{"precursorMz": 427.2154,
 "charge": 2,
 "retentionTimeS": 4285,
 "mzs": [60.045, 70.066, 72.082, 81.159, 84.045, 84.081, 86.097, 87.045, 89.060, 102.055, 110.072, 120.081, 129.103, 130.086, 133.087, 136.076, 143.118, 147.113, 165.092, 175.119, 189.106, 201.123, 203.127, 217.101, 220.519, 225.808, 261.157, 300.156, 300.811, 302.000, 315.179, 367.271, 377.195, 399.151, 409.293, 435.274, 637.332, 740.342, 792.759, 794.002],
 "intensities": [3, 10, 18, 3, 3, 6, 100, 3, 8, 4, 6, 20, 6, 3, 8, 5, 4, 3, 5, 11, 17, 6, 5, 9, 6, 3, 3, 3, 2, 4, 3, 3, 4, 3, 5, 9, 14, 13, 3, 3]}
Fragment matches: imm S = 60.045 | imm L/I = 86.097 | imm F = 120.081 | y1 = 175.119 | a2 = 189.106 | b2 = 217.101 | y3 = 435.274 | y5 = 637.332 | y6 = 740.342
Possible sequences:
- LCSDLFR: probable, 90%
Modified residues: none; Calculated mass: 852.4164 Da; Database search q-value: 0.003; Measured neutral mass: 852.416 Da; Stretches of unproven order: S3-D4, L5-F6

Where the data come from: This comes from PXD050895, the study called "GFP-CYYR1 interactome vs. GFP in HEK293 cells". Sample from Homo sapiens. The study asks which proteins interact with the previously uncharacterised protein CYYR1. HEK293 cells were transfected with GFP-CYYR1 or GFP alone, and lysates were purified on GFP-Trap resin and compared by label-free quantitative proteomics, with five biological replicates per condition. Recorded for this sample: strain: HEK293; material: cell lysate; extract: GFP-Trap affinity pull-down. The sample was digested using trypsin. The spectra come from Q Exactive HF-X, and fragmentation was by HCD.